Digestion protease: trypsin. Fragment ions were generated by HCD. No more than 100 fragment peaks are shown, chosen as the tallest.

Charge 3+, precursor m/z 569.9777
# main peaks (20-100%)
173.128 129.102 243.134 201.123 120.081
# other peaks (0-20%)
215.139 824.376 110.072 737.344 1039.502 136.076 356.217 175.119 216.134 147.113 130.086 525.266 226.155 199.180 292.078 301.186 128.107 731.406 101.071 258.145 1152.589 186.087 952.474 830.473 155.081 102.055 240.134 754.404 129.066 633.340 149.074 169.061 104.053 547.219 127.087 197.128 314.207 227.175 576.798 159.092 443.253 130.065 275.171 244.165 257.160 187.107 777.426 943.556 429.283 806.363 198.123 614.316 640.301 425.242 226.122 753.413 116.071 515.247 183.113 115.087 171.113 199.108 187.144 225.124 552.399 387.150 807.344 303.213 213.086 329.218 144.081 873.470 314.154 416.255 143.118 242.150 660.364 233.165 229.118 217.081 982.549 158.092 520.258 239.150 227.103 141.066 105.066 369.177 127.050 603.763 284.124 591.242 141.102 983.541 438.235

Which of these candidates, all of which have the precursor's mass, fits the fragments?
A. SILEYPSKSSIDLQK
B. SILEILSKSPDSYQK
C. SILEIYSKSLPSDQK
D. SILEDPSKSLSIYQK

(B)
How many b and y ions match? 7 for A, 17 for B, 9 for C and 8 for D.

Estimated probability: 99%
Peaks accounted for: Q immonium = 101.071; E immonium = 102.055; y(1)-18 = 129.102; y(1)-17 = 130.086; Y immonium = 136.076; y(1) = 147.113; a(2) = 173.128; b(2)-18 = 183.113; b(2) = 201.123; y(2)-18 = 257.160; y(2)-17 = 258.145; y(2) = 275.171; b(3) = 314.207; internal LSK = 329.218; internal ILE = 356.217; y(6)(2+) = 369.177; internal SPDS = 387.150; b(4)-18 = 425.242; y(3) = 438.235; b(4) = 443.253; y(9)(2+) = 520.258; y(4) = 525.266; y(10)(2+) = 576.798; internal PDSYQ = 591.242; y(11)(2+) = 633.340; y(6) = 737.344; y(13)(2+) = 754.404; y(7)-18 = 806.363; y(7)-17 = 807.344; y(7) = 824.376; y(8) = 952.474; y(9) = 1039.502; y(10) = 1152.589